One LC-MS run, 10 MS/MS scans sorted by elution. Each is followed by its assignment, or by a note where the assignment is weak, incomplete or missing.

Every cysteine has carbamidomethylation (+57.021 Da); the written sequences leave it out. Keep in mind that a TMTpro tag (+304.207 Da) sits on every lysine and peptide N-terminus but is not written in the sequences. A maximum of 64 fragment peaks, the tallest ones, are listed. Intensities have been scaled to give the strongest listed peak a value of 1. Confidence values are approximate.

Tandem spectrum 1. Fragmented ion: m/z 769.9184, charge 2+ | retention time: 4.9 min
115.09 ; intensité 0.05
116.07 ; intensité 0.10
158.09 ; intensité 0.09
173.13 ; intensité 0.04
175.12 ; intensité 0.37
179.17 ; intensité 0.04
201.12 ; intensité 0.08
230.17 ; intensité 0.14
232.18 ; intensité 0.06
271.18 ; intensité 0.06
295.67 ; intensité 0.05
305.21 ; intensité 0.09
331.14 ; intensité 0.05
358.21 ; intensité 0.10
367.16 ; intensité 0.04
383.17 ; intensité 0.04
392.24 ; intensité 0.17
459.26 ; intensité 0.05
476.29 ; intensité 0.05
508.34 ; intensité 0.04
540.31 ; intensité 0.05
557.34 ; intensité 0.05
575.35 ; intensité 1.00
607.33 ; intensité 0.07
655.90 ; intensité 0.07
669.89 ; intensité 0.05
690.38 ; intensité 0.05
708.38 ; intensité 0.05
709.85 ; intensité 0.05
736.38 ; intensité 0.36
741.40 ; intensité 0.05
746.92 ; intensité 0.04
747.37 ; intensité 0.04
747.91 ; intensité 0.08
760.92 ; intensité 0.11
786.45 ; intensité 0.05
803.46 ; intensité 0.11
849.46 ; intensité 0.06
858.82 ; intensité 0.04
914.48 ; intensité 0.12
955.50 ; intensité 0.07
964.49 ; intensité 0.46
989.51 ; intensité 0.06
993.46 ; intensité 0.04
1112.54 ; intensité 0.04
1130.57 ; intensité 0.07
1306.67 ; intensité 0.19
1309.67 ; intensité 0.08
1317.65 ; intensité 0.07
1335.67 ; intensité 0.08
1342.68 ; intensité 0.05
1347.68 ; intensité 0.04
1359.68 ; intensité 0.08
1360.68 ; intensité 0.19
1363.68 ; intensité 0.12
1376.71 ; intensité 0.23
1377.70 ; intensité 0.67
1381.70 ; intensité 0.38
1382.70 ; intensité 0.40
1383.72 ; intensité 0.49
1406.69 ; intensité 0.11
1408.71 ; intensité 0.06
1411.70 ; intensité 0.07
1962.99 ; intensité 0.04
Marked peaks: 175.12: y1; 476.29: y4; 575.35: y5; 690.38: y6; 803.46: y7; 392.24: b1; 607.33: b3; 736.38: b4; 849.46: b5; 964.49: b6; 158.09: y1-NH3; 271.18: y2-NH3; 358.21: y3-NH3; 459.26: y4-NH3; 557.34: y5-H2O; 1130.57: y10-NH3; 1347.68: b10-NH3; 708.38: a4; 760.92: precursor-H2O++; 173.13: int(VT-CO); 201.12: int(VT); 305.21: cleaved tag
Putative IDs:
1. SNTEIDVTSLR | 0.99
Theoretical neutral mass: 1537.8272 Da

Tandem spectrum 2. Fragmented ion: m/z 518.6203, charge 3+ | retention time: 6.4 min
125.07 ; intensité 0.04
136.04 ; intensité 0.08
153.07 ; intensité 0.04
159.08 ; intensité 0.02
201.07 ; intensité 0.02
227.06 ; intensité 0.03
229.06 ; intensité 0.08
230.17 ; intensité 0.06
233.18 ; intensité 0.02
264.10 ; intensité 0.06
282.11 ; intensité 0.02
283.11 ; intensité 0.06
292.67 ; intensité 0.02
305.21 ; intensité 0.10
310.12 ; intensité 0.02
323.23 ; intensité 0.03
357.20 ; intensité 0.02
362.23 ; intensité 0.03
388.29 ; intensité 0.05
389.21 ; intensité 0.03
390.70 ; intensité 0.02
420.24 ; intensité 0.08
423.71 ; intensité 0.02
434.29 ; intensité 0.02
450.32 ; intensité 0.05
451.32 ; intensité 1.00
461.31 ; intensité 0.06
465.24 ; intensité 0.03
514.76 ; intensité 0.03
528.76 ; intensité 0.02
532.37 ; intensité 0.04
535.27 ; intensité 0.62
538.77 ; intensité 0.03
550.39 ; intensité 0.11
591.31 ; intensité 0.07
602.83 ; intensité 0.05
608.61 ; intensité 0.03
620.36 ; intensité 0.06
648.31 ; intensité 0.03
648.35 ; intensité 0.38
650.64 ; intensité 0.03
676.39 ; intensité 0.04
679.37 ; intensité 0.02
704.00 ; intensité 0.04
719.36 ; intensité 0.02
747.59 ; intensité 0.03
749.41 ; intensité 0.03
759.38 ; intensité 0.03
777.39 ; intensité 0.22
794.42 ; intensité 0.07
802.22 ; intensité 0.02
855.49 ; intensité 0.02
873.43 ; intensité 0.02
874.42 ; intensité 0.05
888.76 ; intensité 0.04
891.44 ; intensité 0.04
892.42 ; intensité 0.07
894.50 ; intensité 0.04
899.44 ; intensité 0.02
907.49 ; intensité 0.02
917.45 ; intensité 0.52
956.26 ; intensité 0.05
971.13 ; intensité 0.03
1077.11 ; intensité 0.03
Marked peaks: nothing assigned
Putative IDs: unassigned

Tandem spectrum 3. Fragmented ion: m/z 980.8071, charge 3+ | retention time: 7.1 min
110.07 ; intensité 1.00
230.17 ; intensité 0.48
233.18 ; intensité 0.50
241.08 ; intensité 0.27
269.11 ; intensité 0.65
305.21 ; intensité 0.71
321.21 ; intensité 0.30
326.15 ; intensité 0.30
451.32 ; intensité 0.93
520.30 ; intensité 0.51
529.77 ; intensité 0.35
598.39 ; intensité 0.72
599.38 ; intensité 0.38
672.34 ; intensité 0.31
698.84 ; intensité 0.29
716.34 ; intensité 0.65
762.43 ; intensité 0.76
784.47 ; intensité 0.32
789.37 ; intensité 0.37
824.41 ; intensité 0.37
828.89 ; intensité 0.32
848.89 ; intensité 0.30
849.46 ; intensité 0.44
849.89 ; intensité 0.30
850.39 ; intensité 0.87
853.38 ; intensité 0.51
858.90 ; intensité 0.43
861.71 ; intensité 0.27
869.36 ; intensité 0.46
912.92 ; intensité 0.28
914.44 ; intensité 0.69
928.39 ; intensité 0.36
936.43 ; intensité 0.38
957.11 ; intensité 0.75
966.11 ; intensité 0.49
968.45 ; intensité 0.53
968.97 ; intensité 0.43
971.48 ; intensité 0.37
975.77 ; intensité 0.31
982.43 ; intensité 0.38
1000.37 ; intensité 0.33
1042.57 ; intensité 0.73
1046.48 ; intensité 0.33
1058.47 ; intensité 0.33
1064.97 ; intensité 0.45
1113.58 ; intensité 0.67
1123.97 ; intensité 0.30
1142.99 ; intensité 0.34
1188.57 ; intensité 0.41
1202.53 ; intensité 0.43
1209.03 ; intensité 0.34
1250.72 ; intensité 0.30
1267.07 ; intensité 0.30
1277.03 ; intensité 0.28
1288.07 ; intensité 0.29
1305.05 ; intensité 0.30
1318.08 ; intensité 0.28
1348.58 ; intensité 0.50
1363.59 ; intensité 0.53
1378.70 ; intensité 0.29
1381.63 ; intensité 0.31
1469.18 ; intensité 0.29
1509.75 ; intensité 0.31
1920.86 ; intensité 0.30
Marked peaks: 451.32: y1; 598.39: y2; 784.47: y3; 1042.57: y5; 1113.58: y6; 1378.70: y8; 1509.75: y9; 1046.48: y14++; 520.30: b2; 762.43: b4; 849.46: b5; 1188.57: b8; 716.34: b10++; 850.39: b12++; 1202.53: y17-NH3++; 110.07: immonium H; 305.21: cleaved tag
Putative IDs:
1. SQLESHSDQN(deam)MHQAEEWFK | 0.90
2. SQLESHSDQ(deam)NMHQAEEWFK | 0.10
The peaks do not settle the modification site.
Theoretical neutral mass: 2939.4005 Da

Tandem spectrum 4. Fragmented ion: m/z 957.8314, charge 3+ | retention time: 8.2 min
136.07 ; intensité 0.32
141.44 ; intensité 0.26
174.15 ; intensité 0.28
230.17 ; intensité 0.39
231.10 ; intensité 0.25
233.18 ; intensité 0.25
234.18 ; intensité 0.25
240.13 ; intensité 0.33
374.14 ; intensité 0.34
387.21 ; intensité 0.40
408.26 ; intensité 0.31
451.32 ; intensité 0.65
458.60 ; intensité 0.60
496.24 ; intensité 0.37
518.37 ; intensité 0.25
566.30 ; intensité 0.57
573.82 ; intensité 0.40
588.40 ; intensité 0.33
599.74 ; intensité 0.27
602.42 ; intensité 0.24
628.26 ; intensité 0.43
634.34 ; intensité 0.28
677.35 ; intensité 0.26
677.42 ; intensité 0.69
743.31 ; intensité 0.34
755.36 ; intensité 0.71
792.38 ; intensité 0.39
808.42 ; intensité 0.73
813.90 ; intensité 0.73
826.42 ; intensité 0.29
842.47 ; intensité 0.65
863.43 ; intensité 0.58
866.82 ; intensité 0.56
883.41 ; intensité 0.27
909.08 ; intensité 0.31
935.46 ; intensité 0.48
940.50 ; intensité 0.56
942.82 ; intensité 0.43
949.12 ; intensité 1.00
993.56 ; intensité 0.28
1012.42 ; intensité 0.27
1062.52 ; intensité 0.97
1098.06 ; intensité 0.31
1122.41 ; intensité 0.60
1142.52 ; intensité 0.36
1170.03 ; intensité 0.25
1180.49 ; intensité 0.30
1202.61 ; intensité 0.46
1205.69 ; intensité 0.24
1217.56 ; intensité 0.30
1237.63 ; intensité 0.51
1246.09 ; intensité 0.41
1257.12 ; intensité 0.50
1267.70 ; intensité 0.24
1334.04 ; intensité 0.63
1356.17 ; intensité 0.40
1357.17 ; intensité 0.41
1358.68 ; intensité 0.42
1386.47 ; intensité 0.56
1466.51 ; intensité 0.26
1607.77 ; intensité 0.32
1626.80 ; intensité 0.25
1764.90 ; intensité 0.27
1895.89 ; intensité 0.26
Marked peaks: 451.32: y1; 677.42: y3; 573.82: y8++; 940.50: y15++; 1202.61: y21++; 808.42: b5; 1626.80: b13; 136.07: immonium Y
Putative IDs:
1. YGPGEPSPVSETVVTPEAAPEK with a sodium ion in place of a proton (+21.982 Da) (unlocalised) | 0.40

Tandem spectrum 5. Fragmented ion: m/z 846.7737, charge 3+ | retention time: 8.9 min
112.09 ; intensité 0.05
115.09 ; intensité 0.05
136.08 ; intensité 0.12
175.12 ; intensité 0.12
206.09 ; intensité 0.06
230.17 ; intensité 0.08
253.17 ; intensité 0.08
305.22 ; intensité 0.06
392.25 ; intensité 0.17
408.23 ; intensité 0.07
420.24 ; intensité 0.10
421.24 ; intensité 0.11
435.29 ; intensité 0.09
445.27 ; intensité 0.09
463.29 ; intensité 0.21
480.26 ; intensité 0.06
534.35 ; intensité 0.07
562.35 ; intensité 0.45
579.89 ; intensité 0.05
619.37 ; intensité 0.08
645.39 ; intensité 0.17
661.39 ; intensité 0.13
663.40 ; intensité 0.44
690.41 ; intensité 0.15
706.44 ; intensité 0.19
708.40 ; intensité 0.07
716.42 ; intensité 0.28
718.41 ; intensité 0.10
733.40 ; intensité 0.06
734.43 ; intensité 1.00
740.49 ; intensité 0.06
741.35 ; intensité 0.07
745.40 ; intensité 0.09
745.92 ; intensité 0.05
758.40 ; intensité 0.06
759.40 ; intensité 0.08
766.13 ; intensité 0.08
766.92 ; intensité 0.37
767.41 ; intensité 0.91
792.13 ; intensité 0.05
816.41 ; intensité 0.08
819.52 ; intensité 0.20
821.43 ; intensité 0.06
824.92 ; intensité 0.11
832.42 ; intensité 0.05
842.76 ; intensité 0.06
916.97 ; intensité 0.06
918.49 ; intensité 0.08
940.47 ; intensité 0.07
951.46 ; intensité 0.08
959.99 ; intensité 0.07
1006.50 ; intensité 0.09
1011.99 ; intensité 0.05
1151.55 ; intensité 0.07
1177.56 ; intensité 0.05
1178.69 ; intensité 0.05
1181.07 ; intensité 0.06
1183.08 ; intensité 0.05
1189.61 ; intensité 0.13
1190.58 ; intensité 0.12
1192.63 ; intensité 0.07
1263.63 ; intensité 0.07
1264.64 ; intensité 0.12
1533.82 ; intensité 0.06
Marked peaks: nothing assigned
Putative IDs: none found

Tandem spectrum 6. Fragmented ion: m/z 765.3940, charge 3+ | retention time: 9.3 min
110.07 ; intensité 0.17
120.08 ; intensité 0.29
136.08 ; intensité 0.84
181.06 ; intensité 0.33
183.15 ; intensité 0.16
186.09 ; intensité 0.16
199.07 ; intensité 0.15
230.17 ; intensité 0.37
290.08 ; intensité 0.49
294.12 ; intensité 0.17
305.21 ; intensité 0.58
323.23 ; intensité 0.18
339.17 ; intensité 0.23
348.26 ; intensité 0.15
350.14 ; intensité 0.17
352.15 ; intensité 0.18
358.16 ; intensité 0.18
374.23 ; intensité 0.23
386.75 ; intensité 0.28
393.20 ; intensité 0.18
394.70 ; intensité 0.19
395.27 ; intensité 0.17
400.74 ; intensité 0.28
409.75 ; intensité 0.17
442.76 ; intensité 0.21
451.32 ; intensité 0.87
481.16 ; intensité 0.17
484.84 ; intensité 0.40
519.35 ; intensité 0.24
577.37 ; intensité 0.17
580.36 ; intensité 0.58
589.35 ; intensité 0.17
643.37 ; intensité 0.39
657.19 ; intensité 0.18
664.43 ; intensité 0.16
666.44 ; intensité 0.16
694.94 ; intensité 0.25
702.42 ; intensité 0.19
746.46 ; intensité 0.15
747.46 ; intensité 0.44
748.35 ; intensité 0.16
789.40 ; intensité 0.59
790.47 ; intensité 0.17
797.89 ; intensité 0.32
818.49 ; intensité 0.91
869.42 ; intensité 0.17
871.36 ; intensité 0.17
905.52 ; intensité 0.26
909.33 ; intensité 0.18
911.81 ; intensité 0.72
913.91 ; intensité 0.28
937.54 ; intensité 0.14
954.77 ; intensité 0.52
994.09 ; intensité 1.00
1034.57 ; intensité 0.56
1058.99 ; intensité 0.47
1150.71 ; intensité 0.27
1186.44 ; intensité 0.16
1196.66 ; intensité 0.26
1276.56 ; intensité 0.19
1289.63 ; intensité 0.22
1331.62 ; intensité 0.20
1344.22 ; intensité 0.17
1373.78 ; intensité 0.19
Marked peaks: 451.32: y1; 580.36: y2; 747.46: b4; 818.49: b5; 905.52: b6; 1034.57: b7; 358.16: int(EVE); 136.08: immonium Y; 305.21: cleaved tag
Putative IDs:
1. TLLDASEYECEVEK | 0.99
Theoretical neutral mass: 2293.1645 Da

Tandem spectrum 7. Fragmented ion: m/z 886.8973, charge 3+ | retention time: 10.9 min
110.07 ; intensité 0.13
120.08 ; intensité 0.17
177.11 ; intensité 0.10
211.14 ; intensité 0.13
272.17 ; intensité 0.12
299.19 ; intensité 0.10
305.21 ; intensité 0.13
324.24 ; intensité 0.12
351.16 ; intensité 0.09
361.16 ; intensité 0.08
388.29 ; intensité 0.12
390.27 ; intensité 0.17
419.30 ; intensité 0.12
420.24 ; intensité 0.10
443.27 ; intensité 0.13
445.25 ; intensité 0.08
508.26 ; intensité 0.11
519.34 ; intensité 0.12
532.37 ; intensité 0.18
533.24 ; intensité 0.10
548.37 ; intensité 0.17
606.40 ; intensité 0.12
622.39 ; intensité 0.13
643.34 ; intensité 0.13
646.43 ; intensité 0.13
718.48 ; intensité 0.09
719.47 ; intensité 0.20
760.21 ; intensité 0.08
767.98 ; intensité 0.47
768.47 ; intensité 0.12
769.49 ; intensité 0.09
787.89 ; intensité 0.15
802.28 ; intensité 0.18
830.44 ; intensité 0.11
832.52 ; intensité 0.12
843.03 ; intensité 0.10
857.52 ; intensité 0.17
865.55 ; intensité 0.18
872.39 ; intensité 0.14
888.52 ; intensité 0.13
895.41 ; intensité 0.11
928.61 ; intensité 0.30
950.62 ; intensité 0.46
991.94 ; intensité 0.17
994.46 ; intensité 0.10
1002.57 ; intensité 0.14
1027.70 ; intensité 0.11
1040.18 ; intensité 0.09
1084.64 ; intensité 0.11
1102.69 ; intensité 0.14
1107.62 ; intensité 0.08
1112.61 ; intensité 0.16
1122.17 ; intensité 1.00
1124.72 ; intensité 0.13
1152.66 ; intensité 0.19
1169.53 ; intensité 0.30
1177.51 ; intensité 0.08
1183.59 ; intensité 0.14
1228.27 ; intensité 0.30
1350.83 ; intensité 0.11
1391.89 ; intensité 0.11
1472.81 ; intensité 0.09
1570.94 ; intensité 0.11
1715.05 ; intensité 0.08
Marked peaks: 548.37: y2; 718.48: y4; 928.61: y6; 1124.72: y8; 767.98: b8++; 857.52: b5-H2O; 1084.64: b7-H2O; 305.21: cleaved tag
Putative IDs:
1. LRN(deam)VSNLKPVPLIGPK | 0.45
2. LRNVSN(deam)LKPVPLIGPK | 0.10

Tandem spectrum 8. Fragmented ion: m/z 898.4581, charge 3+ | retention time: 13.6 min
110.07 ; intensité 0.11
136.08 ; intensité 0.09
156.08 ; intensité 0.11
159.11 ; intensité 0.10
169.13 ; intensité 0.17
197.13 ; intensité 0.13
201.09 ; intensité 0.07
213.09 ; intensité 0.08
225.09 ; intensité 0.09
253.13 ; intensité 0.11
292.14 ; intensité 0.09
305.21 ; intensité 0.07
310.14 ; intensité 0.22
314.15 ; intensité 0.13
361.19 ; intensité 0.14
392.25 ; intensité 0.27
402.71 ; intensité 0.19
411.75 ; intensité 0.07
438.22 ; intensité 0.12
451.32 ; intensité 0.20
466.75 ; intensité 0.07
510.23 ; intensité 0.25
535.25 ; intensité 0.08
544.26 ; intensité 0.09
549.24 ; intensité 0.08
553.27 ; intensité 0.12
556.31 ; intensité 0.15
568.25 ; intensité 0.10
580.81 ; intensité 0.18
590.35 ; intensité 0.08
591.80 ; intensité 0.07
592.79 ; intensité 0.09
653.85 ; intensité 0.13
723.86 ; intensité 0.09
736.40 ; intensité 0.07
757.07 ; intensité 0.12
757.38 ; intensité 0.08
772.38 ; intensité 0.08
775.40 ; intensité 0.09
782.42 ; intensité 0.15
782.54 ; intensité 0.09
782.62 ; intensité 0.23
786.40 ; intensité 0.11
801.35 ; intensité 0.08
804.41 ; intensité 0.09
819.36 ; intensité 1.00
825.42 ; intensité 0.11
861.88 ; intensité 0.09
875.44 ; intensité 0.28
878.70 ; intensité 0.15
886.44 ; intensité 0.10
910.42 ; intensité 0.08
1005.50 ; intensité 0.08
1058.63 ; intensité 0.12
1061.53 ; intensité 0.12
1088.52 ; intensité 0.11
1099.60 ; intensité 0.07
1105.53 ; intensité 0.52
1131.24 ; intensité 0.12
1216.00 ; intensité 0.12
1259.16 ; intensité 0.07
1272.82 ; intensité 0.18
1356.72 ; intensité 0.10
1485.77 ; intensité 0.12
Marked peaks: 156.08: y1; 253.13: y2; 510.23: y5; 819.36: y8; 392.25: b1; 804.41: b5; 875.44: b6; 1105.53: b8; 292.14: y3-H2O; 801.35: y8-H2O; 786.40: b5-H2O; 590.35: a3; 310.14: int(PPD); 110.07: immonium H; 136.08: immonium Y; 305.21: cleaved tag
Putative IDs:
1. SPEEGAETPVYLALLPPDAEGPH | 0.90
Theoretical neutral mass: 2692.3557 Da

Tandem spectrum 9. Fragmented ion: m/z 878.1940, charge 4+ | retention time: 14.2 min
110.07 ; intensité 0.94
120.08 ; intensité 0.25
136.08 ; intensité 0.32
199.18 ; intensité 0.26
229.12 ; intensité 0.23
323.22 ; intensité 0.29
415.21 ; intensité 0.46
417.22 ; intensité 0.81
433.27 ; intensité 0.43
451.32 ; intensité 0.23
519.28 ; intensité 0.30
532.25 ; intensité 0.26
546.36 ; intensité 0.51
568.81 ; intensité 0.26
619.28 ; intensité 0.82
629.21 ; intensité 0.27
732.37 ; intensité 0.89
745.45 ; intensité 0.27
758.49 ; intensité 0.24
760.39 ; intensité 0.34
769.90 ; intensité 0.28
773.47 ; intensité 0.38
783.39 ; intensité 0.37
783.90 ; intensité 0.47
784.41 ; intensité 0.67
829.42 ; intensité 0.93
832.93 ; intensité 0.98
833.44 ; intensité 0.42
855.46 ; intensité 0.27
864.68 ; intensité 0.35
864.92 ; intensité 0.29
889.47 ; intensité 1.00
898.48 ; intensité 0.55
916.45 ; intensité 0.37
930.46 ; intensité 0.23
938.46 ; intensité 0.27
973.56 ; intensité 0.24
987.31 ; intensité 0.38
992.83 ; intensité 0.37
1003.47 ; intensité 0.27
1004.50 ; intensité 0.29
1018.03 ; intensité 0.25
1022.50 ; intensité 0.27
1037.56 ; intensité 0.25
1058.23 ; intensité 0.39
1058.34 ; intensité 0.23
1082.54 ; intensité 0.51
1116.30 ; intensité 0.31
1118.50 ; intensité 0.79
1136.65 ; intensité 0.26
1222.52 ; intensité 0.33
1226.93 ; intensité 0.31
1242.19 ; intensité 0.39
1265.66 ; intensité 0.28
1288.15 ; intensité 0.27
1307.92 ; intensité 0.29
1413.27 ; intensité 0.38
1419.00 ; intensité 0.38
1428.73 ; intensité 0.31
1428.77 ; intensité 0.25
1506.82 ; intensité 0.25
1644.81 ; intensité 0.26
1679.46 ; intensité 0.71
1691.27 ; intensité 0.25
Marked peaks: 417.22: y3; 532.25: y4; 619.28: y5; 732.37: y6; 829.42: y7; 415.21: y7++; 916.45: y8; 1003.47: y9; 1118.50: y10; 433.27: b1; 546.36: b2; 745.45: b4; 1037.56: b6; 1265.66: b8; 1428.73: b9; 783.39: b10++; 832.93: b11++; 889.47: b12++; 1018.03: b14++; 1082.54: b15++; 1288.15: b19-NH3++; 229.12: int(EV); 110.07: immonium H; 136.08: immonium Y; 783.90: b10++ M+1
Putative IDs:
1. QLQAYEVEYHVLQEELIDSSPLSDNQR at M+2 | 0.99
Theoretical neutral mass: 3506.7490 Da

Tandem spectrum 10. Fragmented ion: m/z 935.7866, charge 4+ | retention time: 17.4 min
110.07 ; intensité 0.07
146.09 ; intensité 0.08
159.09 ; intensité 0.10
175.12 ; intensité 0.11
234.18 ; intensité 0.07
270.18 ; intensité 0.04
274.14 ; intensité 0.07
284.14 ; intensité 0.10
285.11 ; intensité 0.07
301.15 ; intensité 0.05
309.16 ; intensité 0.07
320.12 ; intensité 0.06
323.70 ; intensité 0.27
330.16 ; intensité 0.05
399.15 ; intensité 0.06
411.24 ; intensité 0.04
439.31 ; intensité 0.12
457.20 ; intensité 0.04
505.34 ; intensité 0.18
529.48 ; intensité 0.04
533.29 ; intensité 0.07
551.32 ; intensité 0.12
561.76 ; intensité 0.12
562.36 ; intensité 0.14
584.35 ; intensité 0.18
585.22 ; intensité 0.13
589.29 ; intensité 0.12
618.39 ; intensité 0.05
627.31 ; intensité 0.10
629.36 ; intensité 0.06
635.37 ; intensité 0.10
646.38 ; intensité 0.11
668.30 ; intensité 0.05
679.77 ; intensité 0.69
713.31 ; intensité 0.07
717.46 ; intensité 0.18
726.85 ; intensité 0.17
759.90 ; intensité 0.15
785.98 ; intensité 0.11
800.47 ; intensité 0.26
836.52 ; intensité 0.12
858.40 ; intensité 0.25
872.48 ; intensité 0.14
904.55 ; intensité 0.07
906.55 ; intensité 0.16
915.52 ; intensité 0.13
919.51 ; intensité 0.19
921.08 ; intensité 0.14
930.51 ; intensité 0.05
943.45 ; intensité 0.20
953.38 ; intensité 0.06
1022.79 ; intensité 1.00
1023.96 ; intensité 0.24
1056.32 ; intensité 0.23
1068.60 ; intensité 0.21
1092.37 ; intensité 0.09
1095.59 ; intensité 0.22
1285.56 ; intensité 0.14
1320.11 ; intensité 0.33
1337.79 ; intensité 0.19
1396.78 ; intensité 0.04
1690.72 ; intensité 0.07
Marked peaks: 800.47: y8++; 915.52: y10++; 1095.59: y13++; 533.29: b2; 646.38: b3; 872.48: b5; 1068.60: b7; 1337.79: b10; 629.36: b3-NH3; 618.39: a3; 159.09: immonium W
Putative IDs:
1. NNIPEPVVIGIVWSSVMSTVEWNKK at M+1 | 0.80

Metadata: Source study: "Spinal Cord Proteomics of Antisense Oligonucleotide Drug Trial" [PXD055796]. Organism of origin: Homo sapiens. Digestion: trypsin. Note that the data were acquired on Orbitrap Astral with HCD fragmentation.